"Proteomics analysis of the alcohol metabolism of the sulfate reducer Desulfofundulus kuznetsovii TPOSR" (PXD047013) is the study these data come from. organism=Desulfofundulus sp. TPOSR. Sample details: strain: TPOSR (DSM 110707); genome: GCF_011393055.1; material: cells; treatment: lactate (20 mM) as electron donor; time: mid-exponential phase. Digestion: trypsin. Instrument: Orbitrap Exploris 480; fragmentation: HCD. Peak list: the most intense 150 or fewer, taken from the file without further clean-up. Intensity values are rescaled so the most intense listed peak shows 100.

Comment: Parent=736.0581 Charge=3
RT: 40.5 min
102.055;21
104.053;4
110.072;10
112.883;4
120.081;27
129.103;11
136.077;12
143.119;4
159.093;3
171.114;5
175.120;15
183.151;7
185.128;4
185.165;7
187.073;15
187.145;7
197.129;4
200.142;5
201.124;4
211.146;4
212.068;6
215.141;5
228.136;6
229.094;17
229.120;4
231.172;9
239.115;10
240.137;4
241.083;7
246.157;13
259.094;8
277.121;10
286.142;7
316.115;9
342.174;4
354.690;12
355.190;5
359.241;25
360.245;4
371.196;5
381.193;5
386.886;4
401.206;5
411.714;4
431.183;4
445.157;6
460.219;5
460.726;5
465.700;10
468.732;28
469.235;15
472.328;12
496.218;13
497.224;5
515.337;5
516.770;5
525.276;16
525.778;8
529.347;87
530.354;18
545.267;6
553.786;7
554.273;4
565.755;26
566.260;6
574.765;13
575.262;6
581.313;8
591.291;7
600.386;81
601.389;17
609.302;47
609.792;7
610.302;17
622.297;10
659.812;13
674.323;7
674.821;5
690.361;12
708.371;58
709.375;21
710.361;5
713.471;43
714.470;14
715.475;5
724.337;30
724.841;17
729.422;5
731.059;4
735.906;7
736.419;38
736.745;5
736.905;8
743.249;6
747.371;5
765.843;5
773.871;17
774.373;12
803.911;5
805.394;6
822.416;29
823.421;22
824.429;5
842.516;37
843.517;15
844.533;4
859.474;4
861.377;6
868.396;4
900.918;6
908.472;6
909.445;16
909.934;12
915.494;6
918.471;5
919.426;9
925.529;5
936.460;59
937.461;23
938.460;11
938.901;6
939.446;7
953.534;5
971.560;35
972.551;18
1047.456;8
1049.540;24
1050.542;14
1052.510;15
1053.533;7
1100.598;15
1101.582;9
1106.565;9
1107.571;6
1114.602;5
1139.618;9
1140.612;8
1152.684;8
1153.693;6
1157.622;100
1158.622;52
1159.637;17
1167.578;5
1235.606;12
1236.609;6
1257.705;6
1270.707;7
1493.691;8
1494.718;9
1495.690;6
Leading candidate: HTAADLVNNLGEEELAGIIAR, very high
PTMs: none
Elemental formula: C94H156N28O33
Calculated mass: 2205.1390 Da
Explained intensity: 66%
Bond coverage: 18 of 20
Residues whose order the peaks leave open: H1-T2
Explained peaks: 102.055 imm(E), 110.072 imm(H), 143.119 internal LG-CO, 171.114 internal LG, 175.120 y1, 185.128 internal LA, 187.073 internal AD, 200.142 internal NL-CO, 201.124 internal DL-CO, 228.136 internal NL, 229.094 internal NN, 229.120 internal DL, 239.115 b2, 241.083 internal EE-H2O, 246.157 y2, 259.094 internal EE, 316.115 internal GEE, 354.690 b7++, 355.190 b7++ M+1, 359.241 y3, 360.245 y3 M+1, 371.196 internal AADL, 381.193 b4, 411.714 b8++, 445.157 internal GEEE, 460.219 b9-NH3++, 468.732 b9++, 469.235 b9++ M+1, 472.328 y4, 496.218 b5, 497.224 b5 M+1, 525.276 b10++, 525.778 b10++ M+1, 529.347 y5, 530.354 y5 M+1, 553.786 b11++, 591.291 b6-H2O, 600.386 y6, 601.389 y6 M+1, 609.302 b6, 609.792 b12-NH3++, 610.302 b6 M+1, 690.361 b7-H2O, 708.371 b7, 709.375 b7 M+1, 713.471 y7, 714.470 y7 M+1, 715.475 y7 M+2, 805.394 b8-NH3, 822.416 b8, 823.421 b8 M+1, 824.429 b8 M+2, 842.516 y8, 843.517 y8 M+1, 919.426 b9-NH3, 936.460 b9, 937.461 b9 M+1, 938.460 b9 M+2, 971.560 y9, 1049.540 b10, 1050.542 b10 M+1, 1100.598 y10, 1106.565 b11, 1107.571 b11 M+1, 1139.618 y11-H2O, 1140.612 y11-H2O M+1, 1157.622 y11, 1158.622 y11 M+1, 1235.606 b12, 1236.609 b12 M+1, 1270.707 y12, 1493.691 b14